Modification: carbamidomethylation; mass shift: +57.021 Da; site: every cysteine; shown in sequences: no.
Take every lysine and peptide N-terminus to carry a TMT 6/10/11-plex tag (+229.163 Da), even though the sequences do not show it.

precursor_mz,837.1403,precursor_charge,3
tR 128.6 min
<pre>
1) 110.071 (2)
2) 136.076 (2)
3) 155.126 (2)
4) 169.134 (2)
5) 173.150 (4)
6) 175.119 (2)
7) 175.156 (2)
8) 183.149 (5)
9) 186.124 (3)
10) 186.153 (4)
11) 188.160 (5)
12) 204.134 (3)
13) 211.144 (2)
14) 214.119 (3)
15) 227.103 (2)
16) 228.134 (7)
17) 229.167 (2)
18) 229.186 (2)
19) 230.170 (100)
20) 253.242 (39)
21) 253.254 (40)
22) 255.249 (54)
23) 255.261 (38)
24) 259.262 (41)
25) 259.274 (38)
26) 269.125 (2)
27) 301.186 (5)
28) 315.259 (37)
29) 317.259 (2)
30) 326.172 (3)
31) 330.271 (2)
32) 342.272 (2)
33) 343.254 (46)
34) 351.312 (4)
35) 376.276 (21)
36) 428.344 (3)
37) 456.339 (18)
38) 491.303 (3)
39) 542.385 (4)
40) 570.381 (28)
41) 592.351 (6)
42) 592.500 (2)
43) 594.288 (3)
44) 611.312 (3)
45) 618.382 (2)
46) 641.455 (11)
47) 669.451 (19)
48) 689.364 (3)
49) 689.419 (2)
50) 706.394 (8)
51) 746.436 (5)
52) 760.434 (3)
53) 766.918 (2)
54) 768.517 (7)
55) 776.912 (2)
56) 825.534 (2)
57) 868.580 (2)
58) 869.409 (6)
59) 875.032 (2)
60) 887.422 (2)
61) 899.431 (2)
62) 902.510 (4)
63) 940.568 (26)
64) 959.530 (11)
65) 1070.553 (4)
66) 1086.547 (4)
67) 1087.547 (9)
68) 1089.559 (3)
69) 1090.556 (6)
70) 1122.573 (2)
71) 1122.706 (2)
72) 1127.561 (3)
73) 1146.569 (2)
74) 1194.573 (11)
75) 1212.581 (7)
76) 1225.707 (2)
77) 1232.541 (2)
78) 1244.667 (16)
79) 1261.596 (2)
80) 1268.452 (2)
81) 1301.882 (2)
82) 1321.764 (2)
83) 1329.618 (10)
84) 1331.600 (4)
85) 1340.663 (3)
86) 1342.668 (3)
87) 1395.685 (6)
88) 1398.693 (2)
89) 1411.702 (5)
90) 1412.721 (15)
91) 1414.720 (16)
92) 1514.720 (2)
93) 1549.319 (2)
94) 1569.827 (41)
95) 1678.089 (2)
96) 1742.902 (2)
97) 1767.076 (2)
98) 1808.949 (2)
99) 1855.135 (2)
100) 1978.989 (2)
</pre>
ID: IINVVGDPIDERGPVNTDK (very strong)
PTMs: only the fixed ones
Calculated mass: 2508.3953 Da
Mass error: +1.5 ppm
Share of listed intensity explained: 40%
Backbone bonds with an ion: 13 of 18
Peak annotations: y1+ (376.276), y2+ (491.303), y3+ (592.351), y4+ (706.394), y6+ (902.510), y7+ (959.530), b1+ (343.254), b2+ (456.339), b3+ (570.381), b4+ (669.451), b5+ (768.517), b6+ (825.534), b7+ (940.568), y4-NH3+ (689.364), y10-NH3+ (1342.668), y12-NH3++ (776.912), a1+ (315.259), a2+ (428.344), a3+ (542.385), a4+ (641.455), int(DPI) (326.172), int(PIDER) (611.312), intact tag (230.170)

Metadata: Taxonomy: Mytilus galloprovincialis. Sample conditions: material: oocytes; multiplexed conditions: seawater control, DMSO 1.5 M, ethylene glycol 1.5 M, each cryoprotectant with flash freezing or monitored slow freezing; fraction: 4. Digestion was done with trypsin. Analysis was carried out on LTQ Orbitrap Elite.